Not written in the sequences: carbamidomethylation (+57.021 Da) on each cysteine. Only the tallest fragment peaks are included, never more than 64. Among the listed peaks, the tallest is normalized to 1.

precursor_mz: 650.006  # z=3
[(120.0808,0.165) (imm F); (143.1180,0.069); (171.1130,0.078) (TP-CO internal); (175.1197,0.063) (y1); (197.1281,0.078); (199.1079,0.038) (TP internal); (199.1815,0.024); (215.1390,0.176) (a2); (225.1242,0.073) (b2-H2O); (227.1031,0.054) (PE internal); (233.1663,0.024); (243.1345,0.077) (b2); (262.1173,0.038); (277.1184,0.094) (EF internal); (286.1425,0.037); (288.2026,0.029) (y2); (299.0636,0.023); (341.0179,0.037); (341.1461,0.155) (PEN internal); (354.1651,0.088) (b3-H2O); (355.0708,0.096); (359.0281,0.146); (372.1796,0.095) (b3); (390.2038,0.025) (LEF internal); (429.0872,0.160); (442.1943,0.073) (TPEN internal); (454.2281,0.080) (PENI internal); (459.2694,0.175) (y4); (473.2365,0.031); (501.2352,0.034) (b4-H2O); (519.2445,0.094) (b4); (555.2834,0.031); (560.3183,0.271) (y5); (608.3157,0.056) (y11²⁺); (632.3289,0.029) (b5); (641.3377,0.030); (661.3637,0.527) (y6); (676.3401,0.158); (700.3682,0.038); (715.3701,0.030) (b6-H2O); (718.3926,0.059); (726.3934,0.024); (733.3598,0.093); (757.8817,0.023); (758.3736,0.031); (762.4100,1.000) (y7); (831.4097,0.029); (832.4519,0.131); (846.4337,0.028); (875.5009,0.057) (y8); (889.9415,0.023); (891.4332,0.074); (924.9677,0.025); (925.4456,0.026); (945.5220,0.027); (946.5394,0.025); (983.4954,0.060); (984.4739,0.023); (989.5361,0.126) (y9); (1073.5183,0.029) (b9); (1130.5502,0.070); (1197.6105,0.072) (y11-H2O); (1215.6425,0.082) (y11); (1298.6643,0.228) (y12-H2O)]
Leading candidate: ELEFITPENITTTGNLR - almost certain, 99%
Share of listed intensity explained: 70%
Bonds covered: 13 of 16
Measured neutral mass: 1946.996 Da

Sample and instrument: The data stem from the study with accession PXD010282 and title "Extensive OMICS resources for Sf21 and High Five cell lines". The study's record names Spodoptera frugiperda and Trichoplusia ni. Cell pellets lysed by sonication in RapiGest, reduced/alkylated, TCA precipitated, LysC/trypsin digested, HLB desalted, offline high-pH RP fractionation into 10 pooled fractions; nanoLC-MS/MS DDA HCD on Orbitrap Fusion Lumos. Sample details: strain: High Five; material: cells; extract: tryptic peptides, high pH reversed-phase prefractionated; method: MaxQuant Andromeda peak list, HCD FTMS. The peptides come from proteins digested with trypsin. Where isotope peaks gave a fragment's charge, it was converted to its singly charged m/z.